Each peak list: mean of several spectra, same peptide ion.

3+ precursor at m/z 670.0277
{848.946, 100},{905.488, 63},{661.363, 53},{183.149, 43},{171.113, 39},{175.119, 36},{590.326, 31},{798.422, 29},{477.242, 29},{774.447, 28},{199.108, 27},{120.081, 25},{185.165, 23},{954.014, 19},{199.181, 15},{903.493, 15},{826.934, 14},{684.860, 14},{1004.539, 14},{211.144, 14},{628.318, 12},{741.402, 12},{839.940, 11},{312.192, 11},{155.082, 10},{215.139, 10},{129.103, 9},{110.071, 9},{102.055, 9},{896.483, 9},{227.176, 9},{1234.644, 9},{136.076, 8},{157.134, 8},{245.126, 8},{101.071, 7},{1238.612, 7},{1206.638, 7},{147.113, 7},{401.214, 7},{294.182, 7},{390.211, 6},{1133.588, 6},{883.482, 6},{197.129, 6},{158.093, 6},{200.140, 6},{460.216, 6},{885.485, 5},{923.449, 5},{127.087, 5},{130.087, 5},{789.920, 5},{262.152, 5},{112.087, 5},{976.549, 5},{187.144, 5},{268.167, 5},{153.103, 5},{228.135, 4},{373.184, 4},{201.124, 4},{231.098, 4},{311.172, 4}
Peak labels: 175.119 y1 +R; 262.152 y2 +S; 390.211 y3 +Q; 477.242 y4 +S; 590.326 y5 +L; 661.363 y6 +A; 774.447 y7 +I; 628.318 y11 2+; 684.860 y12 2+ +I; 741.402 y13 2+ +L; 798.422 y14 2+ +N; 848.946 y15 2+ +T; 905.488 y16 2+ +I; 954.014 y17 2+ +P; 199.108 b2 +TP; 312.192 b3 +I; 158.093 y1-NH3; 245.126 y2-NH3; 373.184 y3-NH3; 460.216 y4-NH3; 839.940 y15-H2O 2+; 896.483 y16-H2O 2+; 294.182 b3-H2O; 171.113 a2; 1004.539 precursor 2+; 183.149 internal PI-CO; 187.144 internal IT-CO; 197.129 internal IT-H2O; 199.181 internal LI-CO; 200.140 internal NL-CO; 201.124 internal LS; 211.144 internal PI; 215.139 internal IT; 227.176 internal LI; 228.135 internal NL; 101.071 Imm-Q; 112.087 Imm-R-NH3
Peptide candidates:
#1 TPITNLITQTEIALSQSR and a sodium ion in place of a proton (+21.982 Da), position not fixed by the fragments, 99%

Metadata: The sample comes from Escherichia coli. Acquired with HCD fragmentation.